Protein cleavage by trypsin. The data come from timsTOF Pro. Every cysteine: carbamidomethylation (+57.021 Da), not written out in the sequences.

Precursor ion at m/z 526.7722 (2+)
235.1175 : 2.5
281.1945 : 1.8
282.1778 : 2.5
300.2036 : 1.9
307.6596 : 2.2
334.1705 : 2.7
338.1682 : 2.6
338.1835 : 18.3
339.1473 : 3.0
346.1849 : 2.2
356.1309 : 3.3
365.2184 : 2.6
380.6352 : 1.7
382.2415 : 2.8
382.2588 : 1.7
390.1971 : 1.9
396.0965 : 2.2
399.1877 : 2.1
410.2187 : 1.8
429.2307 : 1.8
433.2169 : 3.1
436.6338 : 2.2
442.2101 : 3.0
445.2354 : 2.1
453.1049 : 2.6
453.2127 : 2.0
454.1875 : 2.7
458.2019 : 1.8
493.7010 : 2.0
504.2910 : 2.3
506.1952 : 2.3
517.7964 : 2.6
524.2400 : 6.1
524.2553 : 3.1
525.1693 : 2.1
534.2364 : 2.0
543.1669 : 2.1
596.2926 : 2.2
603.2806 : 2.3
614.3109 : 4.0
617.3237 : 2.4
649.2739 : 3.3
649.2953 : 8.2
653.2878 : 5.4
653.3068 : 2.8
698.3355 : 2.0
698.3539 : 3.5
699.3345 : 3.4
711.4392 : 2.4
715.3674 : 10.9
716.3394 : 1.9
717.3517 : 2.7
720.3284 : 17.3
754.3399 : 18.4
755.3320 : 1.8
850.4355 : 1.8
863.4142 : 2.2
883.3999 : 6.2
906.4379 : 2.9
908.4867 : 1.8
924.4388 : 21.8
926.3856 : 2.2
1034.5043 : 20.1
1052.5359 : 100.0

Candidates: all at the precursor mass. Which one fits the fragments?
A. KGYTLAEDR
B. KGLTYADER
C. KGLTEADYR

Choose C, KGLTEADYR.

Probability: 99%
Labelled peaks:
1052.54	precursor+
924.44	y8+
754.34	y6+
338.18	y2+
715.37	b7+
524.24	y4+
653.29	y5+
906.44	y8-H2O+
382.24	b4-H2O+
282.18	b3-NH3+
453.21	y3+
698.34	b7-NH3+
281.19	b3-H2O+